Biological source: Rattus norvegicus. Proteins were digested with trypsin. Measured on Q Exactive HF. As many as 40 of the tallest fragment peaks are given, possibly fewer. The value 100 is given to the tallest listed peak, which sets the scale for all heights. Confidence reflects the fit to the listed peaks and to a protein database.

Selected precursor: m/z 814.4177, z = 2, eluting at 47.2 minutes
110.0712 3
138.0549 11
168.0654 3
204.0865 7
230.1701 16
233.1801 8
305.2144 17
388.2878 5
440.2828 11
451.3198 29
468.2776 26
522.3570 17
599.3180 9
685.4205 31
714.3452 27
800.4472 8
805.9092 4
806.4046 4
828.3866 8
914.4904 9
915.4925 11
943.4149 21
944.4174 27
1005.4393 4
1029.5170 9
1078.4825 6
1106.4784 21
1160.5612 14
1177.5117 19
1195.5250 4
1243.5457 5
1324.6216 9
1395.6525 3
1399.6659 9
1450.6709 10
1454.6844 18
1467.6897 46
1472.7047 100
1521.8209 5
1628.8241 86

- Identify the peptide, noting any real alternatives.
  1) (+304.21)-YMDNDYAK(+304.21) (confidence 99%)

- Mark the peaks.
  whole tag	305.2144
a1+	440.2828
y1+	451.3198
b1+	468.2776
y2+	522.3570
b2+	599.3180
y3+	685.4205
b3+	714.3452
y4+	800.4472
p-NH3++	805.9092
p-NH3++ M+1	806.4046
b4+	828.3866
y5+	914.4904
b5+	943.4149
y6+	1029.5170
a6+	1078.4825
b6+	1106.4784
y7+	1160.5612
b7+	1177.5117

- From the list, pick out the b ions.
  b1, b2, b3, b4, b5, b6 and b7.

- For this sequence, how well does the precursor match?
  The error is 0.0 ppm, given a calculated m/z of 814.4177.